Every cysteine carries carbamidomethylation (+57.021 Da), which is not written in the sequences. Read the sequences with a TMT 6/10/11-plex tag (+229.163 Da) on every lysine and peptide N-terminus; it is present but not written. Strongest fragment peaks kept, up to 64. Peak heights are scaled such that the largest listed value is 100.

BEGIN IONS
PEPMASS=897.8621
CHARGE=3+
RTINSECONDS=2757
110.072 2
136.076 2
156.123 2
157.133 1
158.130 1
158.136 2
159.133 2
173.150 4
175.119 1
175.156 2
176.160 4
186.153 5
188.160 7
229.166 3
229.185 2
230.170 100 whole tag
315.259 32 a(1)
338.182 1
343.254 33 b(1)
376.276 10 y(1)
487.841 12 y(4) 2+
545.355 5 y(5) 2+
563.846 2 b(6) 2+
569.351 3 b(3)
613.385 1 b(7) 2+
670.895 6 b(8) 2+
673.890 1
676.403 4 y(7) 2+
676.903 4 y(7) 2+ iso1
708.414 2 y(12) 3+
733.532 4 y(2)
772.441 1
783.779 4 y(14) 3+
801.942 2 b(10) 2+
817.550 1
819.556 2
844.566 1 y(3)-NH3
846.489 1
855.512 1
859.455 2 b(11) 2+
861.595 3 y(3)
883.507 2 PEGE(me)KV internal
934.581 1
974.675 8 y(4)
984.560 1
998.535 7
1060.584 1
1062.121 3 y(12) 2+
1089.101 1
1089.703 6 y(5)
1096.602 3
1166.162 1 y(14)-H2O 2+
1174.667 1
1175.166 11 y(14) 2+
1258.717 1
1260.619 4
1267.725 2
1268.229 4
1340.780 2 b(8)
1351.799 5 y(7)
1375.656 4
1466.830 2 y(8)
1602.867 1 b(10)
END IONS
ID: IPEGE(me)KVDFDDIQKK (prob. 85%); alternatively anything else (prob. 15%)
Monoisotopic mass: 2690.5666 Da | Error: -0.8 ppm | Share of listed intensity explained: 77% | Taxon: Mus musculus

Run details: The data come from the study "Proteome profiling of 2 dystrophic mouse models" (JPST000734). Sample: Mus musculus. Conditions of this sample: strain: C57BL/6 background; material: tibialis anterior muscle; health: mixed: healthy and Duchenne muscular dystrophy models; multiplexed genotypes: wild type, mdx, mdx52 (3 mice each); fraction: IEF fraction 68. The sample was digested using trypsin. Fragment spectra were generated by HCD and measured on Q Exactive.